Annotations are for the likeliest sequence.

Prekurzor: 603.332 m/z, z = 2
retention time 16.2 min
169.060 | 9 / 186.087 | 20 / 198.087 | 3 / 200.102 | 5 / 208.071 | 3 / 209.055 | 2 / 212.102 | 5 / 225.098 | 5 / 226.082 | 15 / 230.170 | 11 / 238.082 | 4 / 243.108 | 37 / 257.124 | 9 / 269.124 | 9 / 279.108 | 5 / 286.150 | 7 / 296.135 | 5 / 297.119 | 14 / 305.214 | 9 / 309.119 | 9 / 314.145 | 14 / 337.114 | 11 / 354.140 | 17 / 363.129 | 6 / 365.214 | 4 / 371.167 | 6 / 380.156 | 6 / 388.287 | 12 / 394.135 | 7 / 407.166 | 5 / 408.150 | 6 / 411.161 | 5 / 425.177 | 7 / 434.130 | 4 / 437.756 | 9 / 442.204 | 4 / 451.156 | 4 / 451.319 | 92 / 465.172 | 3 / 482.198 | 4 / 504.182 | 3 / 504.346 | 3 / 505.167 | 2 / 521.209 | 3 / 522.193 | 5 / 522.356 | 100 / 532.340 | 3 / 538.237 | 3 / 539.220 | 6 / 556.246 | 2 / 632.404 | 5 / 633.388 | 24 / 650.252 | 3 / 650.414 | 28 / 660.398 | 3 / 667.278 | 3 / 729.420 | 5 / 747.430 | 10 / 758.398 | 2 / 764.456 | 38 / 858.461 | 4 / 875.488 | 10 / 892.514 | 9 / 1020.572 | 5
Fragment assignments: 169.060 b2-NH3 | 186.087 b2 | 200.102 int. AQ | 225.098 b3-H2O | 226.082 b3-NH3 | 243.108 b3 | 257.124 int. QGA | 286.150 a4 | 296.135 b4-H2O | 297.119 b4-NH3 | 305.214 whole tag | 314.145 b4 | 371.167 int. QNQ | 425.177 b5-NH3 | 442.204 b5 | 451.319 y1 | 504.346 y2-H2O | 522.356 y2 | 538.237 b6-H2O | 539.220 b6-NH3 | 556.246 b6 | 632.404 y3-H2O | 633.388 y3-NH3 | 650.414 y3 | 667.278 b7-NH3 | 747.430 y4-NH3 | 764.456 y4 | 875.488 y5-NH3 | 892.514 y5 | 1020.572 y7
Assignment: GQGAQNQAK[TMTpro] [firm, 99%]
Modified residues: a TMTpro tag on K9; Monoisotopic mass: 1204.6485 Da; Intensity explained: 73%; Bonds covered: 7 of 8; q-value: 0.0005; From protein: Ribosome-binding protein 1 (Rrbp1, Q99PL5); Protein positions: 201-209; Species: Mus musculus; Observed mass: 1204.649 Da; Residues whose order the peaks leave open: G1-Q2

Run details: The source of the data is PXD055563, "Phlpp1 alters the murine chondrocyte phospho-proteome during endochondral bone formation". The sample was sourced from Mus musculus. Sample conditions: material: chondrocytes; extract: total protein (unenriched); fraction: 12. Cleavage enzyme: trypsin. Measured on Orbitrap Fusion Lumos.